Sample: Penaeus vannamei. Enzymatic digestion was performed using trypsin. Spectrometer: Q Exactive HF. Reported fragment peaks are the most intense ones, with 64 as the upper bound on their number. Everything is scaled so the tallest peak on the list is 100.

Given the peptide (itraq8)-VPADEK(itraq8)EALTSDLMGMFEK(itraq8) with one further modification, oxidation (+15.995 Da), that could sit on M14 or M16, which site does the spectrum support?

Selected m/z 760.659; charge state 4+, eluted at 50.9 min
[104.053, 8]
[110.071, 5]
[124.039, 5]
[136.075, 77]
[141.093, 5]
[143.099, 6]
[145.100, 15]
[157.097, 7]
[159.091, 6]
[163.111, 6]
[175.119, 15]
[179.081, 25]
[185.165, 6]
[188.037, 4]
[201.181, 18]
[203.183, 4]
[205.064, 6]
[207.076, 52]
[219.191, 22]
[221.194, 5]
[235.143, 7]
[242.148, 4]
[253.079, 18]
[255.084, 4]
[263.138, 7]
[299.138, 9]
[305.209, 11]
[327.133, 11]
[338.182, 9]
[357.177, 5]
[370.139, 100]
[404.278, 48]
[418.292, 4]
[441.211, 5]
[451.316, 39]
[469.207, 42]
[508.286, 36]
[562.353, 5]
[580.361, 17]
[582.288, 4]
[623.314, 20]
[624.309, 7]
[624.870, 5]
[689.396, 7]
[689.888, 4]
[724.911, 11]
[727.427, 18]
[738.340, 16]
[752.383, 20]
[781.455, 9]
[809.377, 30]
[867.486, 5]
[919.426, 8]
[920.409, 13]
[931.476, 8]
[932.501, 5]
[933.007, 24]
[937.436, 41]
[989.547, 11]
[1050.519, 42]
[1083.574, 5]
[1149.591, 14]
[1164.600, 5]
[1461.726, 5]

The site turns out to be M16: (itraq8)-VPADEK(itraq8)EALTSDLMGM(ox)FEK(itraq8). On the basis of y(5) at 931.476 and b(15)++ at 1083.574, the site that fits is M16, not M14.

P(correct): 0.95
Peak identities: {"imm(M)": 104.05, "tag ion": 305.21, "b(1)": 404.28, "y(1)": 451.32, "y(2)-H2O": 562.35, "y(2)": 580.36, "b(6)++": 624.87, "b(7)++": 689.40, "b(8)++": 724.91, "y(3)": 727.43, "b(9)++": 781.46, "y(5)-CH4SO": 867.49, "y(5)": 931.48, "b(12)++": 933.01, "b(13)++": 989.55, "b(15)++": 1083.57}